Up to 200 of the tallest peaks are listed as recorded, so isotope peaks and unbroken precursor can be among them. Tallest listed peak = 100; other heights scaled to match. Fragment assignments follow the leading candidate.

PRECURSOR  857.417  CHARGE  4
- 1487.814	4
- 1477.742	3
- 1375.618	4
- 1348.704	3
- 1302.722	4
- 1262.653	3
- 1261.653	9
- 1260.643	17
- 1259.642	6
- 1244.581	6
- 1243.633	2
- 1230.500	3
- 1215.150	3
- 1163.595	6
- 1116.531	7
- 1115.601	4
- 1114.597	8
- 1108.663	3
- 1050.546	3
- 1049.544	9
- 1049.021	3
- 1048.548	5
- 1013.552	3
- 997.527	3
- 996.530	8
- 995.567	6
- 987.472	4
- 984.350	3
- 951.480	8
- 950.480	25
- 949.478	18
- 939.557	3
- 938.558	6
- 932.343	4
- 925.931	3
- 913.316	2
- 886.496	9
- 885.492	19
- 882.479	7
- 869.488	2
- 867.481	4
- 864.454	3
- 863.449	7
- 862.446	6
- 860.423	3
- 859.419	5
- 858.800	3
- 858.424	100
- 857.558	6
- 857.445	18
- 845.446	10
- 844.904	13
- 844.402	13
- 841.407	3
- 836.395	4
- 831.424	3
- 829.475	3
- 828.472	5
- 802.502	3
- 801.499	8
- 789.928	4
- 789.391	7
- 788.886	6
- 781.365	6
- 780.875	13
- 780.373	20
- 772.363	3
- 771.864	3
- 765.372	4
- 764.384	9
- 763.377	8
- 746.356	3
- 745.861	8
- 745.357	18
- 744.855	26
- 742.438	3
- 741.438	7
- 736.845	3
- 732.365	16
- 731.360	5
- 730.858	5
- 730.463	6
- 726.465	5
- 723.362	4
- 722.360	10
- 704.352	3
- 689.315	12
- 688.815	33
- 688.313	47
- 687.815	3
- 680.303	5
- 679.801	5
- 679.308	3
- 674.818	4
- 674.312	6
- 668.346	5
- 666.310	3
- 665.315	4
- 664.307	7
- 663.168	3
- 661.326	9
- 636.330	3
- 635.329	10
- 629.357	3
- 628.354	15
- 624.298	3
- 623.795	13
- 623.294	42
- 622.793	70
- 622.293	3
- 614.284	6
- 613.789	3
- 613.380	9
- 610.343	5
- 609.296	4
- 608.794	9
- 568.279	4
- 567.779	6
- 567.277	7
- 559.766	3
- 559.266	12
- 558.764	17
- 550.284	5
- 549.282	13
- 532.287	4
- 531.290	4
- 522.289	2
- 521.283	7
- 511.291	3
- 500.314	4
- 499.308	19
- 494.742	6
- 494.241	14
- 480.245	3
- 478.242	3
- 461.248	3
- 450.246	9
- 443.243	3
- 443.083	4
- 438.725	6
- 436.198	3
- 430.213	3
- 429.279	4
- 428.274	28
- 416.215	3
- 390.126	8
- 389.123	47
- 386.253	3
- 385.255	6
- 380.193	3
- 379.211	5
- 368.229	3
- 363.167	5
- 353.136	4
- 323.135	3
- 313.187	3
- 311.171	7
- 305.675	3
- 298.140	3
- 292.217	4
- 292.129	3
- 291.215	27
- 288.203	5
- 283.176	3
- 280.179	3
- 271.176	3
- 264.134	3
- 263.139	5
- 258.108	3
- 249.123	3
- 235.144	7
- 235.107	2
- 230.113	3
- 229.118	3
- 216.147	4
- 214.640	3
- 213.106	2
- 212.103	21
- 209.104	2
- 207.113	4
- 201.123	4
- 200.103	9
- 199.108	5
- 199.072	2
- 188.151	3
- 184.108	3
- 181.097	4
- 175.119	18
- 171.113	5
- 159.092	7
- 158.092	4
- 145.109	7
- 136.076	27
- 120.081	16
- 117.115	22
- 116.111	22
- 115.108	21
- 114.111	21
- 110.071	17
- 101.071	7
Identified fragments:
Q immonium 101.07
H immonium 110.07
reporter ion 114.11
reporter ion 115.11
reporter ion 116.11
reporter ion 117.12
F immonium 120.08
Y immonium 136.08
whole tag 145.11
a1 188.15
int AQ 200.10
int SI 201.12
int YA-CO 207.11
int AH 209.10
int TQ-H2O 212.10
int TQ-H2O 13C 213.11
y2 2+ 214.64
b1 216.15
int VE 229.12
int TQ 230.11
int YA 235.11
int YV-CO 235.14
int FT 249.12
int QE 258.11
int YV 263.14
int QY-CO 264.13
y1 291.22
int QY 292.13
y1 13C 292.22
y4-H2O 2+ 305.68
int LAQ 313.19
int AQY 363.17
b2 379.21
y2 428.27
y2 13C 429.28
b7 2+ 430.21
b3 450.25
b8 2+ 494.24
b8 2+ 13C 494.74
y3 499.31
y3 13C 500.31
b4 521.28
b4 13C 522.29
b9 2+ 558.76
b9 2+ 13C 559.27
b9 2+ 13C2 559.77
y4-H2O 610.34
b10-H2O 2+ 613.79
b10-NH3 2+ 614.28
b10 2+ 622.79
b10 2+ 13C 623.29
b10 2+ 13C2 623.80
b10 2+ 13C3 624.30
y4 628.35
y4 13C 629.36
b5 635.33
b5 13C 636.33
b11-H2O 2+ 679.31
b11-NH3 2+ 679.80
b11-NH3 2+ 13C 680.30
b11 2+ 688.31
b11 2+ 13C 688.82
b11 2+ 13C2 689.32
b6-H2O 704.35
b6 722.36
b6 13C 723.36
y12-NH3 2+ 730.86
y12-NH3 2+ 13C 731.36
y5 741.44
y5 13C 742.44
b12 2+ 744.86
b12 2+ 13C 745.36
b12 2+ 13C2 745.86
b12 2+ 13C3 746.36
b13-NH3 2+ 771.86
b13-NH3 2+ 13C 772.36
b13 2+ 780.37
b13 2+ 13C 780.88
y6 828.47
y6 13C 829.48
b7-H2O 841.41
b14 2+ 844.40
b14 2+ 13C 844.90
y7-H2O 867.48
y7 885.49
y7 13C 886.50
b15 2+ 925.93
b8 987.47
y8-NH3 996.53
y8-NH3 13C 997.53
y8 1013.55
y9 1114.60
y9 13C 1115.60
b10 1244.58
y11 1348.70
b11 1375.62
y12 1477.74
Suggested sequence: (itraq4)-AYAANSHQEQMLAQYVESFTQGSIEAHK(itraq4), probability 99%
Formula: C144[13C]6H228N40[15N]2O48S
Monoisotopic mass: 3425.6554 Da
Share of listed intensity explained: 57%
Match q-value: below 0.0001
Neutral mass: 3425.639 Da

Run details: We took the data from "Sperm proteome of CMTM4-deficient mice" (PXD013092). The sample comes from Mus musculus. Conditions of this sample: material: sperm; itraq mix: Cmtm4 knockout and wild type. Protein cleavage by trypsin. Recorded on Q Exactive.